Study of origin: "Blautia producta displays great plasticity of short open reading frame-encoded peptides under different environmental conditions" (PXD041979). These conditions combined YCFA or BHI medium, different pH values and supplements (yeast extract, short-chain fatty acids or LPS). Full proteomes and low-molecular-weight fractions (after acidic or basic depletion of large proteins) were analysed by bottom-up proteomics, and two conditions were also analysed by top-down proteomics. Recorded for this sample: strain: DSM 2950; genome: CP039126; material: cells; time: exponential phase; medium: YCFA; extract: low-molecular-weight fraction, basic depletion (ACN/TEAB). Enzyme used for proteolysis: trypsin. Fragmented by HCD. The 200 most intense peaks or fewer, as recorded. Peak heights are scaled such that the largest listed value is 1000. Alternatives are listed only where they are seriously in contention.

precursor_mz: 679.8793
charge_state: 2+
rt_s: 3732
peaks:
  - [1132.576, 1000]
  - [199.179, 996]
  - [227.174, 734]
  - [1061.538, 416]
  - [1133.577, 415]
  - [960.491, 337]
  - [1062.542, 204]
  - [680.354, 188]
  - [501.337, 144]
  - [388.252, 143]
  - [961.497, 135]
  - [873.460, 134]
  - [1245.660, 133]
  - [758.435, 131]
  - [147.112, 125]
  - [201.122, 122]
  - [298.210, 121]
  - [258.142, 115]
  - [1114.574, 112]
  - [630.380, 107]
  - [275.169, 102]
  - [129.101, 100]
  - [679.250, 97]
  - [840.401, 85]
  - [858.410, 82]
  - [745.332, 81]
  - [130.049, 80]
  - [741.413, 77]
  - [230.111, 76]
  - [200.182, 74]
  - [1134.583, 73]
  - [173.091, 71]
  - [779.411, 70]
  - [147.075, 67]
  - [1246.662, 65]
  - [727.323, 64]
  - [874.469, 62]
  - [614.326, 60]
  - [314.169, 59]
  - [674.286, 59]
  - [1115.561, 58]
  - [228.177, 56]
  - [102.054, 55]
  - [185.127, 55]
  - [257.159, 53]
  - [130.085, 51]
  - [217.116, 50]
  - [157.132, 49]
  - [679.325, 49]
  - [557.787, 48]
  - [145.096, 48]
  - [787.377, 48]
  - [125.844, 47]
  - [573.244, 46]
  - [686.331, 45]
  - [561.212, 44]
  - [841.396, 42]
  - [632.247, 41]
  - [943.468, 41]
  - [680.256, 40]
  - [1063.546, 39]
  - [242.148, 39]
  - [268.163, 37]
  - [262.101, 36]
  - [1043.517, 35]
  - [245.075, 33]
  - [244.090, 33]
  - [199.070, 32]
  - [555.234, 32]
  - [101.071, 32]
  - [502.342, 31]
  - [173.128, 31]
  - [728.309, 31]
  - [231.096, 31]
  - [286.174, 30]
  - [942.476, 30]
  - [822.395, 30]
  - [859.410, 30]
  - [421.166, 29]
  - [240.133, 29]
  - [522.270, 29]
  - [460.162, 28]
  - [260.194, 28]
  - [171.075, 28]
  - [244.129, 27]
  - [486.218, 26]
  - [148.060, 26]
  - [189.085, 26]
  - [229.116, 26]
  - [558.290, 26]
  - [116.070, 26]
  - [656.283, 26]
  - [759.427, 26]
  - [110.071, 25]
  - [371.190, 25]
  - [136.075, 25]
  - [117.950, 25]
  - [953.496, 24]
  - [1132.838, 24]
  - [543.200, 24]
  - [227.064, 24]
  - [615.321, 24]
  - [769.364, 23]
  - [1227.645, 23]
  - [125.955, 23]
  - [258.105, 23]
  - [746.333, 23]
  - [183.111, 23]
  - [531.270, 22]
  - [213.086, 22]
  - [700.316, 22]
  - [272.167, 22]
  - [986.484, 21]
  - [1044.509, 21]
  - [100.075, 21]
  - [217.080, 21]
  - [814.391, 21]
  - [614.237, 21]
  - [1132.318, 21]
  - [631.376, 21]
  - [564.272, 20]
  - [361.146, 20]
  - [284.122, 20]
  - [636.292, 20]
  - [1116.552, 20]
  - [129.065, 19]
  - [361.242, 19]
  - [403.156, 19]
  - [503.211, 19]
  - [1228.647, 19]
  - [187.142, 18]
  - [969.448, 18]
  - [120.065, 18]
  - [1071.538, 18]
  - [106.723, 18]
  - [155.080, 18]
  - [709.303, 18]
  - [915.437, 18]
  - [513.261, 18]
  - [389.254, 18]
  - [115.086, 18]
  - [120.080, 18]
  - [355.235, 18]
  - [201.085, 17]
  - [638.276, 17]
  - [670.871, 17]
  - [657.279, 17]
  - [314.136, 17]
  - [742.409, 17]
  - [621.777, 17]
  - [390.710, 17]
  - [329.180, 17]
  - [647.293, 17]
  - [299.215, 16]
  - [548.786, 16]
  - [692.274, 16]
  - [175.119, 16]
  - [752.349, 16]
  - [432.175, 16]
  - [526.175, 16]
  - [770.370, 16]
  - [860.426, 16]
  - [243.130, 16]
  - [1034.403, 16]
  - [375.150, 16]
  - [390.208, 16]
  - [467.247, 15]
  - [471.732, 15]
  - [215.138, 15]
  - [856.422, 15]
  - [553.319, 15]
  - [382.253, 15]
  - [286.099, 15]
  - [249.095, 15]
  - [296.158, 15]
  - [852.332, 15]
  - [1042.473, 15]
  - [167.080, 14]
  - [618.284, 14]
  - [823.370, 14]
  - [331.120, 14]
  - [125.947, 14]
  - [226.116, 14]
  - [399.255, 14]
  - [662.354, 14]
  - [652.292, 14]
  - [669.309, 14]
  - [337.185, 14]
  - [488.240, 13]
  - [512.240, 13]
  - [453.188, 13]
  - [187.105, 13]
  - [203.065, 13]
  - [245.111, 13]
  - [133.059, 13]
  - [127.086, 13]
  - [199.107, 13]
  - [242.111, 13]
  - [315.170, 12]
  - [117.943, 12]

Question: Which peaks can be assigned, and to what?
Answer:
147.112	y(1) +K
275.169	y(2) +Q
388.252	y(3) +L
501.337	y(4) +L
630.380	y(5) +E
758.435	y(6) +Q
873.460	y(7) +D
960.491	y(8) +S
1061.538	y(9) +T
531.270	y(9) 2+
1132.576	y(10) +A
1245.660	y(11) +L
227.174	b(2) +IL
298.210	b(3) +A
399.255	b(4) +T
858.410	b(8)
129.101	y(1)-H2O
130.085	y(1)-NH3
257.159	y(2)-H2O
258.142	y(2)-NH3
741.413	y(6)-NH3
942.476	y(8)-H2O
943.468	y(8)-NH3
522.270	y(9)-H2O 2+
1114.574	y(10)-H2O
557.787	y(10)-H2O 2+
1227.645	y(11)-H2O
614.326	y(11)-H2O 2+
840.401	b(8)-H2O
199.179	a(2)
670.871	precursor-H2O 2+
145.096	internal-AT-CO
155.080	internal-AT-H2O
157.132	internal-LA-CO
171.075	internal-TS-H2O
173.091	internal-AT
185.127	internal-LA
189.085	internal-TS
203.065	internal-SD
215.138	internal-EL-CO
230.111	internal-QE-CO
242.148	internal-LQ
243.130	internal-EL
244.090	internal-DQ
258.105	internal-QE
268.163	internal-LAT-H2O
286.174	internal-LAT
331.120	internal-SDQ
371.190	internal-QEL
375.150	internal-ATSD
460.162	internal-SDQE
486.218	internal-DQEL
101.071	Q immonium
102.054	E immonium
200.182	a(2) isotope
228.177	b(2) isotope
299.215	b(3) isotope
389.254	y(3) isotope
502.342	y(4) isotope
558.290	y(10)-H2O 2+ isotope
742.409	y(6)-NH3 isotope
841.396	b(8)-H2O isotope
859.410	b(8) isotope
874.469	y(7) isotope
961.497	y(8) isotope
1062.542	y(9) isotope
1063.546	y(9) 2nd isotope
1133.577	y(10) isotope
1134.583	y(10) 2nd isotope
1228.647	y(11)-H2O isotope
1246.662	y(11) isotope

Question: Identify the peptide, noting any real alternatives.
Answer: ILATSDQELLQK
Assignment confidence: almost certain
Not ruled out: n/a

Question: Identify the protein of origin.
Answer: N5-carboxyaminoimidazole ribonucleotide mutase (purE, A0ABX6J5P3), residues 128 to 139.

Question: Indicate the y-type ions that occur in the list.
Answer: y1, y2, y3, y4, y5, y6, y7, y8, y9, y10 and y11.

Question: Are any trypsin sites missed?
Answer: Count: 0.

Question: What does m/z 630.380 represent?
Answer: At m/z 630.380 the ion is y(5), which denotes the last 5 residues (ELLQK), charge 1+.